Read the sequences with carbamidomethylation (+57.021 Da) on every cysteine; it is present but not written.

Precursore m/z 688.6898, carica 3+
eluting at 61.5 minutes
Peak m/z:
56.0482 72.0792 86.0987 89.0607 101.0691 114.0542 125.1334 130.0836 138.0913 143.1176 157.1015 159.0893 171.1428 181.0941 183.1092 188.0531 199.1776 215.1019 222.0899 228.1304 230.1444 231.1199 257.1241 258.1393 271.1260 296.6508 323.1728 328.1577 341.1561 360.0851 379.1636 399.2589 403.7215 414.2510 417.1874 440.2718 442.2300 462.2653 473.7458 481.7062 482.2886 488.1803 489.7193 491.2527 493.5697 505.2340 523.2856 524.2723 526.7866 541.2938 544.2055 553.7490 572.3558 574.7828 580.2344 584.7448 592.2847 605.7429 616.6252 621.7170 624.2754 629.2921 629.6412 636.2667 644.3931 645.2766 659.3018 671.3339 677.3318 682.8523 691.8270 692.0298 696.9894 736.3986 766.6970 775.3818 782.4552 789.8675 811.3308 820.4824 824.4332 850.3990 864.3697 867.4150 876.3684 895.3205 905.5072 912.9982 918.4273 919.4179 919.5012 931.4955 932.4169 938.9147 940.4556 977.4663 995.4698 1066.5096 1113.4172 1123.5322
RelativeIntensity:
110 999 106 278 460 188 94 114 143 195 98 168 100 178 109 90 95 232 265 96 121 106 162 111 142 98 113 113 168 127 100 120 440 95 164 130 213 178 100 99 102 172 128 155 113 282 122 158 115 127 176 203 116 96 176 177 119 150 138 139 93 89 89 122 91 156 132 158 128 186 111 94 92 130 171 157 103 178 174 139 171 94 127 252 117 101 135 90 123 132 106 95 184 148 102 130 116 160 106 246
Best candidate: QVDVVISTVGAQQFTDQTK 0.99
Mods: none | Elemental formula: C89H146N24O32 | Monoisotopic mass: 2063.0535 Da | Precursor mass error: -2.9 ppm | Backbone bonds with an ion: 9 of 18 | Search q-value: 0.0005 | Order not shown by the fragments: Q1-V2, D3-V4, I6-V9, Q13-F14, D16-K19
Matched peaks: imm(V) (72.0792), imm(L/I) (86.0987), a_1 (101.0691), y_1-NH3 (130.0836), b_2 (228.1304), y_2-H2O (230.1444), int GAQ (257.1241), y_5(2+) (296.6508), int AQQ (328.1577), int VVIS (399.2589), b_4 (442.2300), y_8-NH3(2+) (489.7193), y_4 (491.2527), int QQFT (505.2340), b_5-H2O (523.2856), b_5-NH3 (524.2723), b_5 (541.2938), y_10-NH3(2+) (553.7490), y_5 (592.2847), b_8-H2O (824.4332), y_7-NH3 (850.3990), y_7 (867.4150), y_8-H2O (977.4663), y_8 (995.4698), y_9 (1066.5096), y_10 (1123.5322)

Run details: Organism of origin: Morus alba. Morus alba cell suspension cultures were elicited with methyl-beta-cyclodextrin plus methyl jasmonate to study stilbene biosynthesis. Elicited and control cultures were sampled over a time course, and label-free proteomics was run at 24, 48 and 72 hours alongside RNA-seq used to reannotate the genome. Recorded for this sample: material: suspension culture cells; extract: total protein, phenol extraction, tryptic digest; time: 24 h. Peptides were generated by digestion with trypsin. The mass spectrometer used was 6550 iFunnel Q-TOF LC/MS, with CID as the fragmentation method.